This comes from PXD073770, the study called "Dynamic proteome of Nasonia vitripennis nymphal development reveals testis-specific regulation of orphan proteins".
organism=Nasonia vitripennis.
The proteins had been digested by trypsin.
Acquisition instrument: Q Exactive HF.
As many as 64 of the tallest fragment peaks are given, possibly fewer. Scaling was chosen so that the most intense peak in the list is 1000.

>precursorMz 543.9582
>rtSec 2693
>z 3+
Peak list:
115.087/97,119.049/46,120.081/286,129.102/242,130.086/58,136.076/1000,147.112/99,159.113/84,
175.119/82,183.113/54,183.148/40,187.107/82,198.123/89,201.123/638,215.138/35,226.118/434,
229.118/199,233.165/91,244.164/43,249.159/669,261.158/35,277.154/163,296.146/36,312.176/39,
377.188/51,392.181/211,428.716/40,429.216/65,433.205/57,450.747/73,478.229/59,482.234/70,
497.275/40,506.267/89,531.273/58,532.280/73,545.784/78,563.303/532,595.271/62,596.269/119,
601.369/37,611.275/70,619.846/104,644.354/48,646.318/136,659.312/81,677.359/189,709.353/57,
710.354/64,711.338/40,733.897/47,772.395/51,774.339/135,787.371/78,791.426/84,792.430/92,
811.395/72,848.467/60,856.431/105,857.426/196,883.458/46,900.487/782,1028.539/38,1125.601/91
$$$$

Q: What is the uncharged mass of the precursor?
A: From (m/z − 1.00728) × 3 we get 1628.853 Da.

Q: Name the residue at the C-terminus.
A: Lysine, K.

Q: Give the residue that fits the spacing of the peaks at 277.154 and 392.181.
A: The separation is 115.027, consistent with aspartate (D) at residue mass 115.027.

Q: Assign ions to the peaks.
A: 147.112 [y1 +K] | 601.369 [y5] | 900.487 [y8 +PSD] | 450.747 [y8++] | 1028.539 [y9 +Q] | 1125.601 [y10 +P] | 563.303 [y10++] | 619.846 [y11++ +L] | 677.359 [y12++ +D] | 733.897 [y13++ +L] | 277.154 [b2 +YL] | 392.181 [b3 +D] | 129.102 [y1-H2O] | 130.086 [y1-NH3] | 201.123 [y2-NH3] | 883.458 [y8-NH3] | 506.267 [y9-NH3++] | 249.159 [a2] | 198.123 [int PQ-CO] | 226.118 [int PQ] | 229.118 [int LD] | 136.076 [immonium Y]

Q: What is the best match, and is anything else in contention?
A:
1. YLDLPQPSDRVQAK (99%)
Probable co-eluting peptide: KADYPAPIYESYGR (3+, m/z 543.94): 175.119 [y1] | 478.229 [b4] | 482.234 [y4] | 611.275 [y5] | 646.318 [b6] | 774.339 [y6]